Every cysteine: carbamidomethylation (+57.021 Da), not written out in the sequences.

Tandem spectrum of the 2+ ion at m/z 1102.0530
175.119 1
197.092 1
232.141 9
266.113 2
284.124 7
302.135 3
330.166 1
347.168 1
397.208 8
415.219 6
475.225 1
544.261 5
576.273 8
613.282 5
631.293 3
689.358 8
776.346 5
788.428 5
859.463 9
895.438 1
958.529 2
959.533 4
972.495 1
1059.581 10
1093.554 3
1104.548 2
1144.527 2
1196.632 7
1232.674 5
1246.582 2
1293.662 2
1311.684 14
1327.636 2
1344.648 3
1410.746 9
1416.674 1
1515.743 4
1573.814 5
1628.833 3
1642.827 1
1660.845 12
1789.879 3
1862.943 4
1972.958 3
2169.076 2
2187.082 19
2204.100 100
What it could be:
#1 [+42.0106]-ATSLESYVNHTVAVITQDGR (0.99)
Mods: acetylation on the N-terminus
Chemical formula: C94H151N27O34
Backbone bonds with an ion: 15 of 19
Protein: U6 snRNA-associated Sm-like protein LSm8 (LSM8, A7RIQ2)
Taxon: Nematostella vectensis
Precursor neutral mass: 2202.091 Da
Order not shown by the fragments: A1-S3, Y7-N9
Ion assignments: y1 (175.119), b2-18 (197.092), y2 (232.141), b3-18 (284.124), b3 (302.135), int SLE (330.166), y3 (347.168), b4-18 (397.208), b4 (415.219), y4 (475.225), b5 (544.261), y5 (576.273), b6-18 (613.282), b6 (631.293), y6 (689.358), b7-18 (776.346), y7 (788.428), y8 (859.463), y9 (958.529), y10 (1059.581), b10 (1144.527), y11 (1196.632), y12-17 (1293.662), b12 (1344.648), y15-17 (1642.827)

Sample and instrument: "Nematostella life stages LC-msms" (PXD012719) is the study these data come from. Origin (species): Nematostella vectensis. Proteolytic enzyme: trypsin. Spectrometer: Q Exactive. The peak lists were processed by MaxQuant, which moves fragments of known charge to their 1+ m/z.